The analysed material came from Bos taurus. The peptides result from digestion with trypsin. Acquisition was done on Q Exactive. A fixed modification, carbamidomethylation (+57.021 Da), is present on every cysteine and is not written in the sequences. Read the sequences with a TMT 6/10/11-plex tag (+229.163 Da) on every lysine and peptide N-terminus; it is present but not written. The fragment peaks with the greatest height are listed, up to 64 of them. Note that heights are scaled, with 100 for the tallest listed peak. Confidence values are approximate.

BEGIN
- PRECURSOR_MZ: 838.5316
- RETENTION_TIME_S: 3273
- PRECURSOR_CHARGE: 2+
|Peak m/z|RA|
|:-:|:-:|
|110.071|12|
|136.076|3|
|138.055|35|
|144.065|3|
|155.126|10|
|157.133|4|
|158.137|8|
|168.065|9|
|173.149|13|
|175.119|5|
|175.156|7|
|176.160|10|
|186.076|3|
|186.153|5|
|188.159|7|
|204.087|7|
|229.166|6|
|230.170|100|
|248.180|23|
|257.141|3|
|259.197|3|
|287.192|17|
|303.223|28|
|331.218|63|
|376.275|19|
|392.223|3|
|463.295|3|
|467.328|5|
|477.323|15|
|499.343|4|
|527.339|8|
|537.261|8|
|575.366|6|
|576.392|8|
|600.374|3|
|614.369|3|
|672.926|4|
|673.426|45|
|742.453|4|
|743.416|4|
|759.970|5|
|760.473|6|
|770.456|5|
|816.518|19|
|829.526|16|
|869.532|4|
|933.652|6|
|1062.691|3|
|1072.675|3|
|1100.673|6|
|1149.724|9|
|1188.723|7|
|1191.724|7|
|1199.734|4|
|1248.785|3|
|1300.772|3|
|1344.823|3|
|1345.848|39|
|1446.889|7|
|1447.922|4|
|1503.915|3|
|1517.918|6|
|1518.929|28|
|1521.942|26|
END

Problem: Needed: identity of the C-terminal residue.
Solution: Lysine, symbol K.

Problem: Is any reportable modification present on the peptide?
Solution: No, there is none to report.

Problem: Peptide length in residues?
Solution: The peptide is 9 residues long.

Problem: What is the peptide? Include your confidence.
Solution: TPVSEKVTK (confidence 0.99)

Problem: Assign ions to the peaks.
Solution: 230.170 = tag ion, 303.223 = a1, 331.218 = b1, 376.275 = y1, 467.328 = y4(2+), 477.323 = y2, 499.343 = a3, 527.339 = b3, 575.366 = y6(2+), 576.392 = y3, 600.374 = b7(2+), 614.369 = b4, 673.426 = y8(2+), 743.416 = b5, 770.456 = internal PVSEK, 829.526 = parent-H2O(2+), 869.532 = internal PVSEKV, 933.652 = y4, 1062.691 = y5, 1072.675 = a6, 1100.673 = b6, 1149.724 = y6, 1199.734 = b7, 1248.785 = y7, 1345.848 = y8

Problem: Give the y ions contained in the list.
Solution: y1, y2, y3, y4, y5, y6, y7 and y8.

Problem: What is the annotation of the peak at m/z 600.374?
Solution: The peak at m/z 600.374 belongs to b7(2+), i.e. the first 7 residues (TPVSEKV), charge 2+.

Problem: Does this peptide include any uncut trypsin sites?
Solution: Cleavage was missed after K6, for a total of 1.

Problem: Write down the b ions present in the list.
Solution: b1, b3, b4, b5, b6 and b7.